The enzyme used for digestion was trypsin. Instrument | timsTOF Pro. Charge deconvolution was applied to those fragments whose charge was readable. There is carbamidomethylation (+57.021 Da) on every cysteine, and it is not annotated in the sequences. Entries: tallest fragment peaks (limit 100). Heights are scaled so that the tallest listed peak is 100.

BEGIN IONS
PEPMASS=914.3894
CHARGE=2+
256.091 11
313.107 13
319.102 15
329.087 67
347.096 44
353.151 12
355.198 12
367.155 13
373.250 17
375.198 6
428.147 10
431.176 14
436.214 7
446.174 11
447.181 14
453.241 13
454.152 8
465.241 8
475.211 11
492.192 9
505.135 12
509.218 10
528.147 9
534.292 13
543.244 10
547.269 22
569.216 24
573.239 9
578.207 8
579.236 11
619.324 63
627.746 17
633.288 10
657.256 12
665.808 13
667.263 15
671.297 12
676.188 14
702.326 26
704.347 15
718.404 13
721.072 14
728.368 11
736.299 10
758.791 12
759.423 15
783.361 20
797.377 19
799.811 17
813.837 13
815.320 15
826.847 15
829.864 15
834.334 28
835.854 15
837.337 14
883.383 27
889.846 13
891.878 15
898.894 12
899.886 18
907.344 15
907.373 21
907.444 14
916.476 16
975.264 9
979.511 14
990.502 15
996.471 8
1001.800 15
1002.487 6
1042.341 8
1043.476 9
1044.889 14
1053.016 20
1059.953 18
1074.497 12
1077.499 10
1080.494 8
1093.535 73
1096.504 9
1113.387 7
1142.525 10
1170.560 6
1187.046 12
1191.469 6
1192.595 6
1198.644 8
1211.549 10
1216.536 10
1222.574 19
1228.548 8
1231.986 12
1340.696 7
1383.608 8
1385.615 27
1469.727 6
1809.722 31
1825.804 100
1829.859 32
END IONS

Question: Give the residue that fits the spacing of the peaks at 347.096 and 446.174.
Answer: Taking the difference yields 99.078, in agreement with valine (V), residue mass 99.068.

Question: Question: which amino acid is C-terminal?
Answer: That is lysine (K).

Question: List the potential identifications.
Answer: EGCVCEPDYVMLNNK - 99%

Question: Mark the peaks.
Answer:
  375.20 y(3)
  619.32 y(5)
  718.40 y(6)
  996.47 y(8)
  1093.54 y(9)
  547.27 y(9) 2+
  1222.57 y(10)
  347.10 b(3)
  446.17 b(4)
  329.09 b(3)-H2O
  319.10 a(3)